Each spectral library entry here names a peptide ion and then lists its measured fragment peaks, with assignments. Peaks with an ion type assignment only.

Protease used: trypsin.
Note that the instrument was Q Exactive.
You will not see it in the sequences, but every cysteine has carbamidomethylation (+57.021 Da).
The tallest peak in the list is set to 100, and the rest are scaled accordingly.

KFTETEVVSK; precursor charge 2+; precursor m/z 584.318
84.081, 98 immonium K-NH3
101.108, 8 a1
102.055, 3 immonium E
120.081, 47 immonium F
129.103, 100 y1-H2O
130.087, 9 y1-NH3
147.113, 15 y1
216.135, 8 y2-H2O
234.145, 35 y2
258.160, 4 b2-H2O
259.144, 4 b2-NH3
276.171, 7 b2
314.135, 1 internal TET-H2O
330.166, 7 internal TEV
332.146, 2 internal TET
333.214, 15 y3
359.675, 2 b6-H2O²⁺
378.166, 1 internal FTE
429.233, 3 internal TEVV
432.282, 12 y4
459.210, 4 internal ETEV
461.186, 10 internal TETE
506.264, 2 b4
561.325, 4 y5
575.808, 3 precursor-NH3²⁺
589.296, 1 b5-H2O
607.311, 1 b5
662.370, 11 y6
718.342, 4 b6-H2O
719.326, 3 b6-NH3
736.351, 13 b6
773.405, 2 y7-H2O
791.419, 11 y7
807.424, 3 a7
817.407, 3 b7-H2O
818.401, 3 b7-NH3
835.422, 22 b7
874.450, 2 y8-H2O
892.463, 47 y8
934.487, 7 b8
1021.514, 5 b9
1039.533, 28 y9
1167.623, 21 precursor
Match probability: 99%

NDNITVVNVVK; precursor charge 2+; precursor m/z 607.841
129.103, 100 y1-H2O
130.087, 66 y1-NH3
147.113, 100 y1
202.082, 17 a2
213.050, 11 b2-NH3
230.078, 81 b2
246.180, 17 y2
344.119, 30 b3
459.292, 24 y4
558.363, 12 y5
657.420, 20 y6
758.474, 47 y7
871.566, 9 y8
Match probability: 99%

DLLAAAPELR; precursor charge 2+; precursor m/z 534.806
84.045, 1 immonium E-H2O
86.097, 96 immonium L/I
88.040, 1 a1
102.055, 1 immonium E
115.087, 2 internal AA-CO
141.103, 1 internal AP-CO
143.081, 2 internal AA
157.134, 21 internal LA-CO
158.093, 2 y1-NH3
169.097, 1 internal AP
175.119, 16 y1
185.129, 13 internal LA
201.124, 69 a2
227.103, 5 internal PE
229.118, 49 b2
256.166, 5 internal LAA
271.177, 3 y2-NH3
288.203, 21 y2
340.188, 3 internal PEL
342.203, 17 b3
413.241, 3 b4
497.272, 16 y4-NH3
514.299, 35 y4
568.311, 3 y5-NH3
585.336, 32 y5
656.373, 83 y6
727.410, 100 y7
840.494, 33 y8
Match probability: 99%